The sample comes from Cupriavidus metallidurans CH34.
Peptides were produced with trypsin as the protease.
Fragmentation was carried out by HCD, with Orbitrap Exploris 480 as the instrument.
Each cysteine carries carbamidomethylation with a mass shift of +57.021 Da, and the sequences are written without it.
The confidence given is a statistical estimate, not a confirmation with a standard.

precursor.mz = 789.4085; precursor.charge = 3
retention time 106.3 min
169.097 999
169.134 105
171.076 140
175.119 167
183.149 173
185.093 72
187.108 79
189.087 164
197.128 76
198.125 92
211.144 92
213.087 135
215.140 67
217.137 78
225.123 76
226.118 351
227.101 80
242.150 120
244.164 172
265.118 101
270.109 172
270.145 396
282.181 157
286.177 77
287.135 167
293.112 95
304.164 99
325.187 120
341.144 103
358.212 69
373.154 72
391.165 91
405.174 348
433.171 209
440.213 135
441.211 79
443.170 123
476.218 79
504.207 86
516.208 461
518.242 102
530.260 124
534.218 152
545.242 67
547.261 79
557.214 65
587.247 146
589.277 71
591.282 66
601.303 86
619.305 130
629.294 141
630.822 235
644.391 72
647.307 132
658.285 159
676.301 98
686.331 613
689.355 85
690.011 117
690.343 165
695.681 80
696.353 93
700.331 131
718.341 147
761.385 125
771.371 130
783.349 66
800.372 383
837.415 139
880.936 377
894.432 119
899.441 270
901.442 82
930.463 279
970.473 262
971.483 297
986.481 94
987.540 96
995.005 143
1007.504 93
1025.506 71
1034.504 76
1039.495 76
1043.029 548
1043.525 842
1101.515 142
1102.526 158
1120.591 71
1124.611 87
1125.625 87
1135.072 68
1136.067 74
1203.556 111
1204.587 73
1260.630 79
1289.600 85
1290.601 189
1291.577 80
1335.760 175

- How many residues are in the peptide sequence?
  Number of residues: 22.

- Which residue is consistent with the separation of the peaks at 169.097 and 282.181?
  The spacing comes out at 113.084. That corresponds to leucine or isoleucine (L/I), residue mass 113.084.

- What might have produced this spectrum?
  PALPQVSAQVDFAALGDRPEER, almost certain

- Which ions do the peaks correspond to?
  169.10: b2 | 175.12: y1 | 242.15: int. ALG | 282.18: b3 | 287.14: y2-NH3 | 304.16: y2 | 325.19: int. PQV | 405.17: int. DFAA | 530.26: y4 | 630.82: y11²⁺ | 695.68: y19³⁺ | 837.42: y15²⁺ | 880.94: y16²⁺ | 930.46: y17²⁺ | 971.48: y8 | 1025.51: y9-NH3 | 1034.50: y19-NH3²⁺ | 1043.03: y19²⁺ | 1043.53: y19²⁺ iso1 | 1135.07: y21²⁺ | 1260.63: y11